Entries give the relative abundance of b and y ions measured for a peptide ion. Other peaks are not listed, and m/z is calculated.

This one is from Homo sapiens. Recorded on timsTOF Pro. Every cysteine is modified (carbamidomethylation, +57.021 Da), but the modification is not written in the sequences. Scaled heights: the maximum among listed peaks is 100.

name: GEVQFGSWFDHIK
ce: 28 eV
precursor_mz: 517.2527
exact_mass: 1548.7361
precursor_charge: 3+
peaks:
  - [260.197, 100, "y2"]
  - [397.256, 58, "y3"]
  - [423.219, 96, "y6(2+)"]
  - [466.735, 67, "y7(2+)"]
  - [495.246, 74, "y8(2+)"]
  - [512.283, 66, "y4"]
  - [561.267, 18, "b5"]
  - [632.809, 87, "y10(2+)"]
  - [659.351, 74, "y5"]
  - [705.320, 44, "b7"]
  - [845.430, 35, "y6"]
  - [932.462, 35, "y7"]
  - [989.484, 75, "y8"]
  - [1136.552, 7, "y9"]

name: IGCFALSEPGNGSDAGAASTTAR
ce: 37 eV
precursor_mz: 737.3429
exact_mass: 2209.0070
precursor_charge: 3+
peaks:
  - [246.156, 69, "y2"]
  - [347.204, 54, "y3"]
  - [403.212, 57, "y9(2+)"]
  - [448.251, 52, "y4"]
  - [478.212, 56, "b4"]
  - [535.283, 100, "y5"]
  - [549.249, 98, "b5"]
  - [606.321, 95, "y6"]
  - [618.284, 99, "y14(2+)"]
  - [662.333, 76, "b6"]
  - [666.811, 72, "y15(2+)"]
  - [677.358, 57, "y7"]
  - [731.332, 73, "y16(2+)"]
  - [734.379, 53, "y8"]
  - [805.416, 75, "y9"]
  - [878.408, 57, "b8"]
  - [920.443, 66, "y10"]
  - [1007.475, 43, "y11"]
  - [1064.497, 57, "y12"]
  - [1332.614, 15, "y15"]

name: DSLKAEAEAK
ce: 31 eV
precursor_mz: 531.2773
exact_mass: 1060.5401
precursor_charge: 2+
peaks:
  - [418.230, 56, "y4"]
  - [547.272, 67, "y5"]
  - [618.309, 100, "y6"]
  - [644.325, 47, "b6"]
  - [715.362, 32, "b7"]
  - [746.404, 69, "y7"]
  - [844.405, 50, "b8"]
  - [859.488, 54, "y8"]
  - [915.442, 32, "b9"]

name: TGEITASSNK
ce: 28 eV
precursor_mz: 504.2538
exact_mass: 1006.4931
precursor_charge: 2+
peaks:
  - [261.156, 48, "y2"]
  - [401.203, 100, "b4"]
  - [506.257, 46, "y5"]
  - [573.288, 45, "b6"]
  - [607.305, 56, "y6"]
  - [720.389, 63, "y7"]
  - [849.431, 49, "y8"]
  - [906.453, 7, "y9"]

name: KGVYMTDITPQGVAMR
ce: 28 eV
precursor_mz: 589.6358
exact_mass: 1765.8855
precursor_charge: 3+
peaks:
  - [377.197, 17, "y3"]
  - [379.703, 23, "y7(2+)"]
  - [505.255, 31, "b9(2+)"]
  - [533.286, 33, "y5"]
  - [579.296, 15, "b5"]
  - [661.345, 31, "y6"]
  - [680.344, 18, "b6"]
  - [758.398, 100, "y7"]
  - [795.371, 21, "b7"]
  - [859.445, 19, "y8"]
  - [908.455, 19, "b8"]
  - [1009.502, 14, "b9"]
  - [1188.604, 17, "y11"]

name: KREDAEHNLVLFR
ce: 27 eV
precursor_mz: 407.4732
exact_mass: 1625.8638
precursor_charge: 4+
peaks:
  - [322.187, 75, "y2"]
  - [414.246, 42, "b3"]
  - [433.709, 100, "b7(2+)"]
  - [435.271, 44, "y3"]
  - [449.767, 73, "y7(2+)"]
  - [490.731, 48, "b8(2+)"]
  - [529.273, 46, "b4"]
  - [534.340, 83, "y4"]
  - [647.424, 41, "y5"]
  - [729.353, 68, "b6"]
  - [761.467, 35, "y6"]
  - [866.411, 48, "b7"]

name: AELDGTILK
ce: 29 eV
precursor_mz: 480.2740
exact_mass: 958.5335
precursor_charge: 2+
peaks:
  - [260.197, 64, "y2"]
  - [373.281, 21, "y3"]
  - [531.350, 31, "y5"]
  - [646.377, 72, "y6"]
  - [759.461, 100, "y7"]
  - [888.504, 13, "y8"]

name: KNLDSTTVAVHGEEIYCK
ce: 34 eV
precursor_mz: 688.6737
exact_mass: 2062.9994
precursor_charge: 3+
peaks:
  - [307.143, 62, "y2"]
  - [356.229, 35, "b3"]
  - [465.748, 41, "b9(2+)"]
  - [470.207, 34, "y3"]
  - [471.256, 51, "b4"]
  - [515.282, 34, "b10(2+)"]
  - [518.232, 52, "y8(2+)"]
  - [567.766, 13, "y9(2+)"]
  - [583.291, 26, "y4"]
  - [583.812, 44, "b11(2+)"]
  - [603.285, 41, "y10(2+)"]
  - [612.323, 30, "b12(2+)"]
  - [652.819, 66, "y11(2+)"]
  - [659.336, 40, "b6"]
  - [676.844, 62, "b13(2+)"]
  - [703.343, 53, "y12(2+)"]
  - [712.333, 26, "y5"]
  - [741.365, 57, "b14(2+)"]
  - [753.867, 61, "y13(2+)"]
  - [760.384, 58, "b7"]
  - [797.383, 64, "y14(2+)"]
  - [797.907, 55, "b15(2+)"]
  - [841.376, 69, "y6"]
  - [854.896, 42, "y15(2+)"]
  - [859.452, 34, "b8"]
  - [879.439, 60, "b16(2+)"]
  - [898.398, 35, "y7"]
  - [911.438, 84, "y16(2+)"]
  - [930.489, 28, "b9"]
  - [968.459, 100, "y17(2+)"]
  - [1029.557, 76, "b10"]
  - [1035.456, 65, "y8"]
  - [1134.525, 38, "y9"]
  - [1166.616, 32, "b11"]
  - [1205.562, 28, "y10"]
  - [1304.630, 36, "y11"]
  - [1405.678, 11, "y12"]

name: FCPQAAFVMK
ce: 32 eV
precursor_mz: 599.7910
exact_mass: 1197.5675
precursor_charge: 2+
peaks:
  - [308.106, 58, "b2"]
  - [377.222, 51, "y3"]
  - [524.290, 24, "y4"]
  - [595.327, 53, "y5"]
  - [604.255, 72, "b5"]
  - [666.364, 37, "y6"]
  - [794.423, 49, "y7"]
  - [891.476, 100, "y8"]
  - [1051.506, 52, "y9"]

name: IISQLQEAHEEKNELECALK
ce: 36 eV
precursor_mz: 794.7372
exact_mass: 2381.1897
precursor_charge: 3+
peaks:
  - [331.234, 28, "y3"]
  - [442.266, 29, "b4"]
  - [555.350, 37, "b5"]
  - [681.832, 9, "y11(2+)"]
  - [683.409, 22, "b6"]
  - [733.391, 3, "y6"]
  - [750.362, 31, "y12(2+)"]
  - [785.880, 37, "y13(2+)"]
  - [812.451, 18, "b7"]
  - [850.401, 42, "y14(2+)"]
  - [862.434, 33, "y7"]
  - [914.431, 35, "y15(2+)"]
  - [970.973, 31, "y16(2+)"]
  - [1035.002, 44, "y17(2+)"]
  - [1078.518, 100, "y18(2+)"]
  - [1233.614, 36, "y10"]
  - [1570.753, 27, "y13"]

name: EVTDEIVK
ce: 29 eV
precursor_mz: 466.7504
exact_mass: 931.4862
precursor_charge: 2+
peaks:
  - [246.181, 30, "y2"]
  - [359.265, 22, "y3"]
  - [445.193, 22, "b4"]
  - [488.308, 31, "y4"]
  - [574.235, 6, "b5"]
  - [603.335, 36, "y5"]
  - [704.383, 100, "y6"]
  - [803.451, 16, "y7"]

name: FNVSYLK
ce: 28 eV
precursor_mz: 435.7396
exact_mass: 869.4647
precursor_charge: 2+
peaks:
  - [260.197, 58, "y2"]
  - [262.119, 58, "b2"]
  - [361.187, 54, "b3"]
  - [423.260, 79, "y3"]
  - [510.292, 100, "y4"]
  - [609.361, 45, "y5"]
  - [723.404, 89, "y6"]

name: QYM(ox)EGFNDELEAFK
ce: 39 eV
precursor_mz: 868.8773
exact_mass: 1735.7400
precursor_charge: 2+
peaks:
  - [294.181, 68, "y2"]
  - [439.165, 64, "b3"]
  - [494.261, 81, "y4"]
  - [607.345, 98, "y5"]
  - [736.388, 100, "y6"]
  - [851.415, 47, "y7"]
  - [965.457, 65, "y8"]
  - [1112.526, 8, "y9"]
  - [1130.410, 71, "b9"]
  - [1169.547, 81, "y10"]
  - [1298.590, 42, "y11"]
  - [1445.625, 29, "y12"]